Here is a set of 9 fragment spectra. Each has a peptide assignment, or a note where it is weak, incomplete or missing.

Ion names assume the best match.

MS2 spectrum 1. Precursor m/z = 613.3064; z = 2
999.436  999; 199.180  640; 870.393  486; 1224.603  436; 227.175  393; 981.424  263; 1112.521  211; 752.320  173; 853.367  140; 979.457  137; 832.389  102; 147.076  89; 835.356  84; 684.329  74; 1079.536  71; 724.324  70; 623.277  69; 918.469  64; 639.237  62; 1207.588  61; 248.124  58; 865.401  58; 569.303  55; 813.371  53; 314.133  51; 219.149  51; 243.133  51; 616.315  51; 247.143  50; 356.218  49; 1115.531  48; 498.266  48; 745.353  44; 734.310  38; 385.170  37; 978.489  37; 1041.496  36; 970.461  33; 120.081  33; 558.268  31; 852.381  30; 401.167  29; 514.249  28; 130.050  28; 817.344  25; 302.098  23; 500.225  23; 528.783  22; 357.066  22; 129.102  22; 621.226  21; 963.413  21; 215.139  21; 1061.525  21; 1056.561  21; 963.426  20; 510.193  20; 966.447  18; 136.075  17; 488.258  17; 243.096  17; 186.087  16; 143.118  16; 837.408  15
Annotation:
130.05,y_1-NH3
147.08,y_1
199.18,a_2
215.14,int. LT
227.18,b_2
243.13,int. LE
248.12,y_2
302.10,int. GED
356.22,b_3
498.27,y_4
500.23,y_9(2+)
569.30,y_5
684.33,y_6
813.37,y_7
837.41,a_8
852.38,y_8-H2O
853.37,y_8-NH3
865.40,b_8
870.39,y_8
978.49,b_9
981.42,y_9-H2O
999.44,y_9
1061.53,b_10-H2O
1079.54,b_10
1112.52,y_10
Possible identities:
* LLEGEDAHLTQ 99%
Modified residues: none | Molecular formula: C52H84N14O20 | Mass error: -0.3 ppm | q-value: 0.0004

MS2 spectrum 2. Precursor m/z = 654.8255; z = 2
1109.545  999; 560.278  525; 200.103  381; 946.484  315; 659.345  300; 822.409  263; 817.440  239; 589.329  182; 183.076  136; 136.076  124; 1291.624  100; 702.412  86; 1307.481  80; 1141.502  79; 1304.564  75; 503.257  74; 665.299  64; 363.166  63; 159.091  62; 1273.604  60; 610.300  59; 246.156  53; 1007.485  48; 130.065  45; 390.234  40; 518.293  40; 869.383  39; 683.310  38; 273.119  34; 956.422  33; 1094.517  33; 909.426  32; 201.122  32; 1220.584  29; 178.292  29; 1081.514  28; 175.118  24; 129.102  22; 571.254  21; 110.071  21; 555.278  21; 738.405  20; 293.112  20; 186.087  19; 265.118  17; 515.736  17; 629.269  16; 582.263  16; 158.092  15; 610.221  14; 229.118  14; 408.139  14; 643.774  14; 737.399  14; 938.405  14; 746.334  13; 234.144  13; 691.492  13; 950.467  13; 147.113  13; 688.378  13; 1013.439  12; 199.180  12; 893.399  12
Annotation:
129.10,y_1-H2O
136.08,Y immonium
147.11,y_1
183.08,b_2-NH3
200.10,b_2
201.12,int. DI-CO
229.12,int. DI
234.14,y_2
265.12,int. YE-CO
293.11,int. YE
363.17,b_3
390.23,y_3
408.14,int. YED
518.29,y_4
555.28,y_9(2+)
589.33,y_5
610.30,y_10-H2O(2+)
702.41,y_6
817.44,y_7
946.48,y_8
1109.55,y_9
1220.58,y_10-NH3
Possible identities:
* AQYEDIAQK[+27.9949]SK 85%
* AQYEDIAQKS[+27.9949]K 5%
Positional isomers that this scan does not fully resolve.
Modified residues: formylation on K9 | Molecular formula: C56H89N15O21 | Mass error: +0.5 ppm | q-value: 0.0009

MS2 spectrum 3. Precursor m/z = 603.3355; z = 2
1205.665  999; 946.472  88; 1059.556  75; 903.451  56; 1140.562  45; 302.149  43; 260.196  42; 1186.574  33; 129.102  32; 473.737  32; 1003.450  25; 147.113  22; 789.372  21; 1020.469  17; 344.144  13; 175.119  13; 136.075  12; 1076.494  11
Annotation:
129.10,y_1-H2O
147.11,y_1
260.20,y_2
473.74,b_8(2+)
946.47,b_8
1059.56,b_9
1205.67,prec
Possible identities:
* SHREPPLELK 60%

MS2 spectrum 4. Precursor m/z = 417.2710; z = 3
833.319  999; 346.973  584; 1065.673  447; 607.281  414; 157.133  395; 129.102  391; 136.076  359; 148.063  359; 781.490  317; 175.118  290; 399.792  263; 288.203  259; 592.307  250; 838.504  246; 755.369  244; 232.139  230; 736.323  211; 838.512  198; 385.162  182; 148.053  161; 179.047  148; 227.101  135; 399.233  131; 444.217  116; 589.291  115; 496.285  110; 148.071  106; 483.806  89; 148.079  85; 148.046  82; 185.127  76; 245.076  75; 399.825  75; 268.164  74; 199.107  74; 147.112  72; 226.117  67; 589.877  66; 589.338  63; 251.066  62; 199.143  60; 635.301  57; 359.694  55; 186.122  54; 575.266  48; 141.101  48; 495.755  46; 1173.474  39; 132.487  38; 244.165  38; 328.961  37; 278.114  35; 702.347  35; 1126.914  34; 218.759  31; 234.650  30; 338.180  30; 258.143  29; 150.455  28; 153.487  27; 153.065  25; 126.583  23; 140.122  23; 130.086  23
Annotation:
129.10,y_1-H2O
130.09,y_1-NH3
147.11,y_1
157.13,a_2
185.13,b_2
244.17,y_2
483.81,y_8(2+)
589.88,y_10(2+)
781.49,y_7
1065.67,y_9
Possible identities:
* ALVK[+57.0215]PQAIKPK 30%
* ALVKPQAIK[+57.0215]PK 20%
Positional isomers that this scan does not fully resolve.

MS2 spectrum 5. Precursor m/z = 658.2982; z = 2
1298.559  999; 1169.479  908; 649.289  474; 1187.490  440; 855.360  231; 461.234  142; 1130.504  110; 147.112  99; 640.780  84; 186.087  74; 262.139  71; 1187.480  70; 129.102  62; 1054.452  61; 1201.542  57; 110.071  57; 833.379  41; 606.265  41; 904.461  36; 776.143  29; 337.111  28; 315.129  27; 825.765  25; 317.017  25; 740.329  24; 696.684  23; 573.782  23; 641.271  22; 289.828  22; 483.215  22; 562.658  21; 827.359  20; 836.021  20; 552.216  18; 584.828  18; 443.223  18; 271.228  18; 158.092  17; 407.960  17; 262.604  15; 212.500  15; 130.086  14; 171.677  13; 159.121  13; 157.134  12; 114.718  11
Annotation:
129.10,y_1-H2O
130.09,y_1-NH3
147.11,y_1
158.09,a_2
186.09,b_2
262.14,y_2
315.13,int. DQA
337.11,b_3
443.22,y_4-H2O
461.23,y_4
649.29,prec-H2O(2+)
740.33,b_6
827.36,a_7
855.36,b_7
1054.45,b_9
1130.50,y_9
1169.48,b_10
1201.54,y_10
Possible identities:
* NAEQFKDQADK plus a sodium ion in place of a proton (+21.982 Da), site not determined 90%
Protein's organism: Mus musculus

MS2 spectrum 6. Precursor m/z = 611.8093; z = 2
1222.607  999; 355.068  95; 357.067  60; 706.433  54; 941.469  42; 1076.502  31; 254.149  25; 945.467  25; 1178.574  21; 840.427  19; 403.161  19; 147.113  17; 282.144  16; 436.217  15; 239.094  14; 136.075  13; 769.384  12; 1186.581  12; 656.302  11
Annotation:
147.11,y_1
436.22,b_5-H2O
656.30,y_5
769.38,y_6
840.43,y_7
1076.50,b_10
1222.61,prec
Possible identities:
* LDPGAIMEQVK with a sodium ion in place of a proton (+21.982 Da); the site is not settled 40%

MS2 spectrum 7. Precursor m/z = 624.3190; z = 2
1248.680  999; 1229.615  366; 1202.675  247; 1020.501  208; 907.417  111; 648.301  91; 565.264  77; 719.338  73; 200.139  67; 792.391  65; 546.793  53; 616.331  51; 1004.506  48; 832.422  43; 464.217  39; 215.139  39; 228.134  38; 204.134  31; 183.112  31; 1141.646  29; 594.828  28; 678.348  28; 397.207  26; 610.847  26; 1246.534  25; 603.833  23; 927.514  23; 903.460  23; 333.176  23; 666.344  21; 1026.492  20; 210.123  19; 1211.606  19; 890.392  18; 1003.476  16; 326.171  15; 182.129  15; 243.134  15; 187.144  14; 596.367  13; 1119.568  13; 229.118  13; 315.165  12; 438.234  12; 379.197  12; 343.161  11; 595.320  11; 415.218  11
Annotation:
200.14,a_2
204.13,y_1
210.12,b_2-H2O
228.13,b_2
315.17,y_2-H2O
333.18,y_2
343.16,int. LDN
438.23,b_4-H2O
464.22,y_3
565.26,y_4
666.34,b_6-NH3
678.35,y_5
792.39,y_6
890.39,y_7-NH3
907.42,y_7
1003.48,y_8-NH3
1020.50,y_8
1026.49,b_9-H2O
1119.57,y_9
Possible identities:
* QVLDNLTMEK[+57.0215] 60%
* QVLDNLTME[+57.0215]K 15%
Positional isomers that this scan does not fully resolve.

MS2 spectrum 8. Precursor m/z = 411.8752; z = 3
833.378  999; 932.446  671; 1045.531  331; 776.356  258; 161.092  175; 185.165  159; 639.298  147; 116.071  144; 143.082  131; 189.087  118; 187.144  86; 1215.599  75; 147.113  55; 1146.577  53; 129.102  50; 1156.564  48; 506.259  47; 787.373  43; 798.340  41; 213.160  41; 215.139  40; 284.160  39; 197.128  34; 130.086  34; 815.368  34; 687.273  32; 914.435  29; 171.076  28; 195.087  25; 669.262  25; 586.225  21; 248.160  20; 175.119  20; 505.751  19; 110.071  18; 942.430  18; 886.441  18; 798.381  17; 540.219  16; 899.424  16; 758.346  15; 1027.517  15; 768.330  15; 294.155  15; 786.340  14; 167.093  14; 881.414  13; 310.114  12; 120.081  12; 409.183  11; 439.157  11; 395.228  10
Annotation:
110.07,H immonium
116.07,y_2-NH3(2+)
120.08,F immonium
129.10,y_1-H2O
130.09,y_1-NH3
147.11,y_1
161.09,a_2
167.09,int. GH-CO
171.08,b_2-H2O
185.17,int. LV-CO
187.14,int. TL-CO
189.09,b_2
195.09,int. GH
197.13,int. TL-H2O
213.16,int. LV
215.14,int. TL
248.16,y_2
284.16,b_3-H2O
294.16,int. VGH
310.11,int. GHD
395.23,y_3
409.18,int. VGHD
439.16,int. GHDT[+27.9949]
506.26,y_4-H2O
639.30,y_5
758.35,y_6-H2O
776.36,y_6
815.37,y_7-H2O
833.38,y_7
914.44,y_8-H2O
932.45,y_8
1027.52,y_9-H2O
1045.53,y_9
1146.58,y_10
Possible identities:
* STLVGHDT[+27.9949]FTK 90%
Modified residues: formylation on T8 | Molecular formula: C54H84N14O19 | Mass error: +0.0 ppm | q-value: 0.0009 | Protein's organism: Streptomyces avidinii

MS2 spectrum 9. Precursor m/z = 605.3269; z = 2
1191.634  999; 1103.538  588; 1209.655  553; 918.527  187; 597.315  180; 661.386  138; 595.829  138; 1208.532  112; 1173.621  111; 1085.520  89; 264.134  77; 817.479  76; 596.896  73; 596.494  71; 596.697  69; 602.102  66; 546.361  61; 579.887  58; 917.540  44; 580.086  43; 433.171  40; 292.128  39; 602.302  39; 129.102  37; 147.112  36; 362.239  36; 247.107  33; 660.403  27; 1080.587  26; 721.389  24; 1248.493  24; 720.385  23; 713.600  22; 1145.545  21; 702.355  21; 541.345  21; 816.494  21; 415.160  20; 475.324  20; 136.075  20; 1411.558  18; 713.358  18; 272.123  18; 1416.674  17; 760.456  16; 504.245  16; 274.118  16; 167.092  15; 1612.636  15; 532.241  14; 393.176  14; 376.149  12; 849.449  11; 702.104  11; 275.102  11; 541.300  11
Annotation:
129.10,y_1-H2O
136.08,Y immonium
147.11,y_1
264.13,a_2
274.12,b_2-H2O
275.10,b_2-NH3
292.13,b_2
362.24,y_3
376.15,b_3-NH3
393.18,b_3
433.17,b_4-NH3
475.32,y_4
532.24,b_5-NH3
541.30,y_10(2+)
546.36,y_5
661.39,y_6
760.46,y_7
817.48,y_8
918.53,y_9
1209.66,prec
Possible identities:
* QYTGVN[+0.9840]AISKK 99%
Modified residues: deamidation on N6 | Molecular formula: C53H88N14O18 | Mass error: -0.7 ppm | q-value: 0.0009 | Protein's organism: Mus musculus

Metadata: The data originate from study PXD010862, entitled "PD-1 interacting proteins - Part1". Biological source: Mus musculus. Protease used: trypsin. Data were collected on Orbitrap Fusion Lumos. Note that fragments of known charge are reported as if singly charged.